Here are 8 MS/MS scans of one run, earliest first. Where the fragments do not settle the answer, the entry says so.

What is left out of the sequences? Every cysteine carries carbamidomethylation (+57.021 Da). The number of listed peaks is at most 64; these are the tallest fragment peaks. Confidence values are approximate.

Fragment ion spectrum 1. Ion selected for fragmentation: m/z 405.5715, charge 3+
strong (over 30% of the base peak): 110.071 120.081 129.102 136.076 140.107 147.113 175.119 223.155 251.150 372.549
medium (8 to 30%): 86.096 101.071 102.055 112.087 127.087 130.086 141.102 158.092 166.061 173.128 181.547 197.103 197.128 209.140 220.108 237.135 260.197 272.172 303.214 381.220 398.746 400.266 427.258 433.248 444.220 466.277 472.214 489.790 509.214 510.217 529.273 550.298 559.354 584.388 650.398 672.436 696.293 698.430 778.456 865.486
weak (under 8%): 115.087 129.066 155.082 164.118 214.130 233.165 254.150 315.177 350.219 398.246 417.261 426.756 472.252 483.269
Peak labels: 175.119 y1 +R; 303.214 y2 +K; 466.277 y3 +Y; 650.398 y4 +K[+56.0262]; 778.456 y5 +Q; 865.486 y6 +S; 433.248 y6++; 489.790 y7++ +L; 372.549 y8+++ +H; 237.135 b2 +VH; 350.219 b3 +L; 158.092 y1-NH3; 381.220 y5-NH3++; 209.140 a2; 86.096 L/I immonium; 101.071 Q immonium; 110.071 H immonium; 112.087 R-NH3 immonium; 136.076 Y immonium
Interpretation: VHLSQK[+56.0262]YKR (highly likely)
Chemical formula: C55H91N17O14; Calculated monoisotopic mass: 1213.6931 Da; Mass error: -0.4 ppm; From protein: Matrin-3 (MATR3, P43243); Residues: 468-476

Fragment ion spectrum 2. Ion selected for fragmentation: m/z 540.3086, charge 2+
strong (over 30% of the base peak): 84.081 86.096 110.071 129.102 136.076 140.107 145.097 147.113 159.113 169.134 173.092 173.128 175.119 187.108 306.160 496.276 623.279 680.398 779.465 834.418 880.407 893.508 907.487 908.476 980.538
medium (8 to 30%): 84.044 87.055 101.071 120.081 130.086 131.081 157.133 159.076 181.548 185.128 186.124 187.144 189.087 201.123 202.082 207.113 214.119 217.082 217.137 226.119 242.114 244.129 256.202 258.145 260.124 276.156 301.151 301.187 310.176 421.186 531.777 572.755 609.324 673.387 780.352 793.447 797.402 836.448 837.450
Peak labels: 147.113 y1 +K; 310.176 y2 +Y; 496.276 y4 +SV; 680.398 y5 +K[+56.0262]; 779.465 y6 +V; 893.508 y7 +N; 980.538 y8 +S; 187.108 b2 +VS; 301.151 b3 +N; 129.102 y1-H2O; 130.086 y1-NH3; 159.113 a2; 84.081 K-NH3 immonium; 87.055 N immonium; 136.076 Y immonium
Interpretation: VSNVK[+56.0262]SVYK (highly likely)
Chemical formula: C49H82N12O15; Calculated monoisotopic mass: 1078.6023 Da; Mass error: +0.4 ppm; From protein: DNA replication licensing factor MCM4 (MCM4, P33991); Residues: 405-413

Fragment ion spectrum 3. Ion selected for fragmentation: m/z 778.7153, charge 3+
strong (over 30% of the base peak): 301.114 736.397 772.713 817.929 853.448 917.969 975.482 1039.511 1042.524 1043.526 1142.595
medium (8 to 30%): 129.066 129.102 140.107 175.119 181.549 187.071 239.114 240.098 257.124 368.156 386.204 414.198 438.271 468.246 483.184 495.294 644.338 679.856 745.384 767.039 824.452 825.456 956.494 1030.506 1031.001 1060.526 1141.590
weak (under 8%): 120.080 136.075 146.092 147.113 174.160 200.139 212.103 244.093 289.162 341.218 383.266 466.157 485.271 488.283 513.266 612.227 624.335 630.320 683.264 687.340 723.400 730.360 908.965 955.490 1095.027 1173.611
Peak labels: 175.119 y1 +R; 488.283 y3 +K[+56.0262]E; 745.384 y5 +QE; 644.338 y10++; 679.856 y11++ +A; 736.397 y12++ +L; 817.929 y13++ +Y; 853.448 y14++ +A; 917.969 y15++ +E; 975.482 y16++ +D; 1039.511 y17++ +Q; 257.124 b2 +QQ; 908.965 y15-H2O++; 1030.506 y17-H2O++; 1031.001 y17-NH3++; 1095.027 y18-NH3++; 239.114 b2-H2O; 240.098 b2-NH3; 368.156 b3-NH3; 483.184 b4-NH3; 612.227 b5-NH3; 683.264 b6-NH3; 772.713 prec-H2O+++; 187.071 internal AD; 244.093 internal QD; 136.075 Y immonium
Interpretation: QQQDEAYLASLRADQEK[+56.0262]ER (highly likely)
Chemical formula: C97H156N30O37; Calculated monoisotopic mass: 2333.1248 Da; Mass error: -0.3 ppm; From protein: FAS-associated factor 2 (FAF2, Q96CS3); Residues: 291-309

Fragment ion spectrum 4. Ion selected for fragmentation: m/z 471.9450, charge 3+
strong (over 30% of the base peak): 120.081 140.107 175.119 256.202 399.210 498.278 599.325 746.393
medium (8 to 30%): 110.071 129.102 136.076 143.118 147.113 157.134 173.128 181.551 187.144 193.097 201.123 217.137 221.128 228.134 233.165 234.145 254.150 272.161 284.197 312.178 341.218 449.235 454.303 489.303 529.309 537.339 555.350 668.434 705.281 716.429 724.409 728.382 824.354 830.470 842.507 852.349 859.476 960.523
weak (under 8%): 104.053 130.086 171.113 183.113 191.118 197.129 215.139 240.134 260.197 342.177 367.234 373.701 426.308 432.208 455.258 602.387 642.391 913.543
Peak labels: 175.119 y1 +R; 312.178 y2 +H; 399.210 y3 +S; 498.278 y4 +V; 599.325 y5 +T; 746.393 y6 +F; 373.701 y6++; 859.476 y7 +L; 960.523 y8 +T; 284.197 b2 +K[+56.0262]V; 341.218 b3 +G; 171.113 b3++; 454.303 b4 +I; 555.350 b5 +T; 668.434 b6 +L; 728.382 y6-H2O; 537.339 b5-H2O; 157.134 a1; 256.202 a2; 426.308 a4; 173.128 internal TV-CO; 183.113 internal TV-H2O; 187.144 internal IT-CO; 197.129 internal IT-H2O; 201.123 internal TV; 215.139 internal IT; 254.150 internal GIT-H2O; 272.161 internal GIT; 110.071 H immonium; 120.081 F immonium
Interpretation: K[+56.0262]VGITLFTVSHR (about even) or [+56.0262]-KVGITLFTVSHR (less likely)

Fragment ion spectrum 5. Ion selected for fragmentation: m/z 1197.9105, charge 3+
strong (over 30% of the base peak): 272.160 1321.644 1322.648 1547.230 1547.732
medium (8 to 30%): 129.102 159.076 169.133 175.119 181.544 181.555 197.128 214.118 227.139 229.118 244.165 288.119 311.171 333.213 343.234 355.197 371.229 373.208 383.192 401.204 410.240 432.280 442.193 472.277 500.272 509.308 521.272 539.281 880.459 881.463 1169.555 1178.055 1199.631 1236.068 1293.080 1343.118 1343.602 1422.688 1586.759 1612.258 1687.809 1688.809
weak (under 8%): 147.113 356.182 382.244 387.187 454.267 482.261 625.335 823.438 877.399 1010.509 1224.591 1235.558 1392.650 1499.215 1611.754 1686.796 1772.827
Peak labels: 147.113 y1 +K; 333.213 y3 +SV; 432.280 y4 +V; 823.438 y7 +PYM; 880.459 y8 +G; 1224.591 y11 +SQE; 1321.644 y12 +P; 1422.688 y13 +T; 1686.796 y15 +TY; 159.076 b2 +TG; 272.160 b3 +L; 371.229 b4 +V; 500.272 b5 +E; 129.102 y1-H2O; 482.261 b5-H2O; 1392.650 b14-H2O; 244.165 a3; 343.234 a4; 472.277 a5; 311.171 internal PVN; 410.240 internal PVNV; 442.193 internal PSQE; 509.308 internal PVNVV; 881.463 y8 13C; 1322.648 y12 13C; 1687.809 y15 13C; 1688.809 y15 13C2
Interpretation: TGLVEPVNVVDN[+0.9840]GDGTHTVTYTPSQEGPYMVSVK (more likely than not) or TGLVEPVN[+0.9840]VVDNGDGTHTVTYTPSQEGPYMVSVK (less likely)
From protein: Isoform 8 of Filamin-B (FLNB, O75369-8); Residues: 1494-1527

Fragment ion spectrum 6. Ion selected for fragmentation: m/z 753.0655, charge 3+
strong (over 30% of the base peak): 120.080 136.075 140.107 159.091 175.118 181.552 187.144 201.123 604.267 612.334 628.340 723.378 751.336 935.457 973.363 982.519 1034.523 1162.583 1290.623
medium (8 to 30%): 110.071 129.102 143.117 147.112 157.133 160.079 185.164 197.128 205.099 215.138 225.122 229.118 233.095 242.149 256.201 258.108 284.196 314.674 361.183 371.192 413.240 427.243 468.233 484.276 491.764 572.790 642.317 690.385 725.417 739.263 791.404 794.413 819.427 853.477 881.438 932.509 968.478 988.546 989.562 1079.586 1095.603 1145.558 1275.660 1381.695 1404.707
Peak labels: 175.118 y1 +R; 361.183 y3 +GE; 604.267 y5 +NE; 751.336 y6 +F; 935.457 y7 +K[+56.0262]; 468.233 y7++; 1034.523 y8 +V; 1162.583 y9 +Q; 1275.660 y10 +L; 1404.707 y11 +E; 284.196 b2 +K[+56.0262]V; 413.240 b3 +E; 484.276 b4 +A; 612.334 b5 +Q; 725.417 b6 +L; 853.477 b7 +Q; 427.243 b7++; 982.519 b8 +E; 491.764 b8++; 1095.603 b9 +L; 1145.558 y9-NH3; 572.790 y9-H2O++; 157.133 a1; 256.201 a2; 201.123 internal VE-CO; 229.118 internal VE; 242.149 internal QL; 258.108 internal QE; 371.192 internal LQE; 120.080 F immonium
Interpretation: K[+56.0262]VEAQLQELQVK[+56.0262]FNEGER (about even) or [+56.0262]-KVEAQLQELQVK[+56.0262]FNEGER (less likely)
From protein: Myosin-9 (MYH9, P35579); Residues: 1249-1266

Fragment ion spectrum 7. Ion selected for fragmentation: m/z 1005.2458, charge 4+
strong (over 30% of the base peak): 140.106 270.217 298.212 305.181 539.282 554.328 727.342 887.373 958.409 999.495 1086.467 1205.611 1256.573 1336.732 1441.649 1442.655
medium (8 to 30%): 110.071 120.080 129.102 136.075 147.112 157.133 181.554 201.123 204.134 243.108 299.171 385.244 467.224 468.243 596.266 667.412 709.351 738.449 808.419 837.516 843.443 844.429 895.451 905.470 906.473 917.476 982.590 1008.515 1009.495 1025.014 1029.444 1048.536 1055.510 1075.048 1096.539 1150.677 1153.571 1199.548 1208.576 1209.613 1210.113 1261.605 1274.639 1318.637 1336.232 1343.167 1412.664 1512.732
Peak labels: 147.112 y1 +K; 204.134 y2 +G; 305.181 y3 +T; 468.243 y4 +Y; 539.282 y5 +A; 727.342 y7 +GM; 887.373 y8 +C; 958.409 y9 +A; 1029.444 y10 +A; 1086.467 y11 +G; 1199.548 y12 +L; 1256.573 y13 +G; 1441.649 y15 +GQ; 298.212 b2 +K[+56.0262]I; 385.244 b3 +S; 1009.495 b9; 1205.611 b11 +PV; 843.443 b15++; 1025.014 b18++ +FTD; 129.102 y1-H2O; 157.133 a1; 270.217 a2; 201.123 internal IS; 243.108 internal GQG; 299.171 internal LGQ; 110.071 H immonium; 120.080 F immonium; 136.075 Y immonium; 1442.655 y15 13C
Interpretation: K[+56.0262]ISSDLDGHPVPK[+56.0262]QAFTDVATGSLGQGLGAACGMAYTGK (highly likely)
Chemical formula: C174H277N47O58S2; Calculated monoisotopic mass: 4016.9612 Da; Mass error: -1.8 ppm; From protein: Transketolase (TKT, P29401); Residues: 102-140

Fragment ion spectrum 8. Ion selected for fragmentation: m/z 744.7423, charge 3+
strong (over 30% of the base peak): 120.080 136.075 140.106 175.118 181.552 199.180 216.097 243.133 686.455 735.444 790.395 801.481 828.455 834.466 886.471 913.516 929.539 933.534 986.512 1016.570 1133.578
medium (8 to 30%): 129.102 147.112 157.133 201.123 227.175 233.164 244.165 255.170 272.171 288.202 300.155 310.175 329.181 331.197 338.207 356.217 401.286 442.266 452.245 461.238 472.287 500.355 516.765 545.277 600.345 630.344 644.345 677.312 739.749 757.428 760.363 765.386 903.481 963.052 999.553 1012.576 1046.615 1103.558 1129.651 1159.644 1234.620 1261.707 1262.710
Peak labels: 175.118 y1 +R; 288.202 y2 +I; 401.286 y3 +I; 500.355 y4 +V; 686.455 y6 +SV; 801.481 y7 +N[+0.9840]; 929.539 y8 +Q; 1016.570 y9 +S; 1129.651 y10 +I; 461.238 b3 +K[+56.0262]FE; 677.312 b5 +SE; 790.395 b6 +I; 903.481 b7 +L; 452.245 b7++; 516.765 b8++ +E; 1103.558 b9 +A; 999.553 y9-NH3; 834.466 y15-NH3++; 157.133 a1; 199.180 internal IL-CO; 201.123 internal IS; 216.097 internal SQ; 227.175 internal IL; 243.133 internal EI; 329.181 internal ISQ; 338.207 internal EIL-H2O; 356.217 internal EIL; 120.080 F immonium
Interpretation: K[+56.0262]FESEILEAISQN[+0.9840]SVVIIR (about even)

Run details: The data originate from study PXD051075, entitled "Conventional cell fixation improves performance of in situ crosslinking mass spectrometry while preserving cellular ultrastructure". Species listed for the study: Escherichia coli and Homo sapiens. The study tests whether pre-fixing cells with 4% formaldehyde, optionally followed by Triton X-100 permeabilization, preserves cell structure and improves in situ protein labeling and crosslinking for crosslinking mass spectrometry. These runs are monovalent NHS-ester labeling experiments in A549 lung carcinoma cells, comparing live cells with formaldehyde-fixed and fixed plus permeabilized cells, to measure the percent of the proteome labeled. Enzyme used for proteolysis: trypsin. MS instrument: Orbitrap Eclipse | fragmentation: HCD.